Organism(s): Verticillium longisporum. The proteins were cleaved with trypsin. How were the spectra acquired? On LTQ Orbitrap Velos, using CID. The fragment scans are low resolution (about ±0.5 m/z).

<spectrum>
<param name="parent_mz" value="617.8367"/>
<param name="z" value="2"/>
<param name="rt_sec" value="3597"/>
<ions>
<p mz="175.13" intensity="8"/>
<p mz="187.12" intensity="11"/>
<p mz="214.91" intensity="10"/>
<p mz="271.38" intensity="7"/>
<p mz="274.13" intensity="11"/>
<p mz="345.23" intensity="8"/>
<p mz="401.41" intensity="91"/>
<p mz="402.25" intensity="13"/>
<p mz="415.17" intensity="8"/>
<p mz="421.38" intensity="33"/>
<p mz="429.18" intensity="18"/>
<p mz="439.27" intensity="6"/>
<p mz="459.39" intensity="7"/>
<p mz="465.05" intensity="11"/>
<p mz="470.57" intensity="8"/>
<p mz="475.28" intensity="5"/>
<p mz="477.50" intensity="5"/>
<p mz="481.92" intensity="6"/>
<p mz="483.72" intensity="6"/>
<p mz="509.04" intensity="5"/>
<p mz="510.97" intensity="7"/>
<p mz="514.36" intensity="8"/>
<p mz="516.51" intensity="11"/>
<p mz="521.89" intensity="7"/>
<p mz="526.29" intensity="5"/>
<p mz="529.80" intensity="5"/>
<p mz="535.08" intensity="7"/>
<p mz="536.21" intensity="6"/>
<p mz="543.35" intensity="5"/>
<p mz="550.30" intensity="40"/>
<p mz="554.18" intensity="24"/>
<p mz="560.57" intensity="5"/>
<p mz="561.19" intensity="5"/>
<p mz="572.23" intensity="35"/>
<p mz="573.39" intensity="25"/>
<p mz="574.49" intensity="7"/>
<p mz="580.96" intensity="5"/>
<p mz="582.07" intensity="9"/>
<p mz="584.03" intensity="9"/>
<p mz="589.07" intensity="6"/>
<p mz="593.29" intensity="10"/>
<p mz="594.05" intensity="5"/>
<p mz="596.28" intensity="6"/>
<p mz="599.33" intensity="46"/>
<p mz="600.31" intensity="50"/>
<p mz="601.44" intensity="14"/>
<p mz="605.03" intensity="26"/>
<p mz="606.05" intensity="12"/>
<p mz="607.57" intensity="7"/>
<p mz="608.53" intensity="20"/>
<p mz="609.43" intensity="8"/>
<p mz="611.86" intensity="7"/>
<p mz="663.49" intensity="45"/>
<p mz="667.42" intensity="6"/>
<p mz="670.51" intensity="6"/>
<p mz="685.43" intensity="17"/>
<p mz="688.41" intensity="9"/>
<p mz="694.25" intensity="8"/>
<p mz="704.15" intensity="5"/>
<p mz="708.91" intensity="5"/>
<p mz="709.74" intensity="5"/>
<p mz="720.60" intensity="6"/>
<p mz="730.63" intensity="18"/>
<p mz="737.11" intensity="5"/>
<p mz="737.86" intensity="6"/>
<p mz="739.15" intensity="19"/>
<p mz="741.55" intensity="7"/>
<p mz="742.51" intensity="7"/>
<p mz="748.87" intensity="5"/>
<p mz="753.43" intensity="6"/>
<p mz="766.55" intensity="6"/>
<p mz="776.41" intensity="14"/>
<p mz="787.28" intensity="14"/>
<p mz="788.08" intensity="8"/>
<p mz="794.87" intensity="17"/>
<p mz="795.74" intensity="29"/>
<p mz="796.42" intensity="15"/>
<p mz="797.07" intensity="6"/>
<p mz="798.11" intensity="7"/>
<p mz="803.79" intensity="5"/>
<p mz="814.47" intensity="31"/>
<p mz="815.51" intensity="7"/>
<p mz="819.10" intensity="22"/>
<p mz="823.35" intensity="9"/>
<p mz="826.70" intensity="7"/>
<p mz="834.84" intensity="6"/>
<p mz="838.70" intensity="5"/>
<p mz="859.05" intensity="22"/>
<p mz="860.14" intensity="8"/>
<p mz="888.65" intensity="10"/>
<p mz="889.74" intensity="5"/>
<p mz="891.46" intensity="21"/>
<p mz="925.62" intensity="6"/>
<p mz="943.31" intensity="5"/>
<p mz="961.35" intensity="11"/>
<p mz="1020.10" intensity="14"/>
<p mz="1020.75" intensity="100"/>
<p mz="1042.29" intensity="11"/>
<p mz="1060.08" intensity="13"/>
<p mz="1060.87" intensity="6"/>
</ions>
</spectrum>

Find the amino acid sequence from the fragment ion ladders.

Neutral precursor mass: 1233.659 Da, from m/z 617.8367 at charge 2+.

y-ion series, C-terminus onward, starting at 19.018 (water plus a proton):
y1 175.13: +156.11 = R
y2 274.13: +99.00 = V
y3 421.38: +147.25 = F
y4 550.30: +128.92 = E
y5 663.49: +113.19 = L/I
y6 776.41: +112.92 = L/I
y7 891.46: +115.05 = D
y8 1020.75: +129.29 = E
Whole peptide (MH+) minus the last y ion: 213.92 = maybe D + V, or L/I + T; order not shown

The b ladder begins at 1.007 (a proton) and is read from the N-terminus:
b? 459.39: +458.38 = residues left unassigned
b? 572.23: +112.84 = L/I
b? 685.43: +113.20 = L/I
b? 814.47: +129.04 = E
b? 961.35: +146.88 = F
Step from the final b ion to the whole peptide (MH+ - H2O): 255.31 = maybe R + V; order not shown

Partial sequence: [213.92 Da]EDLLEFVR. Read L as L or I.

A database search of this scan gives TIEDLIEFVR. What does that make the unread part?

TI weighs 214.132, for the gap of 213.92.
Whole peptide: calculated 1233.661 Da, measured 1233.659.

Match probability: 99%
Identified fragments:
175.13 y1
274.13 y2
421.38 y3
550.30 y4
663.49 y5
776.41 y6
891.46 y7
1020.75 y8
459.39 b4
572.23 b5
685.43 b6
814.47 b7
961.35 b8
554.18 b5-18
667.42 b6-18
796.42 b7-18
187.12 a2
815.51 b7 isotope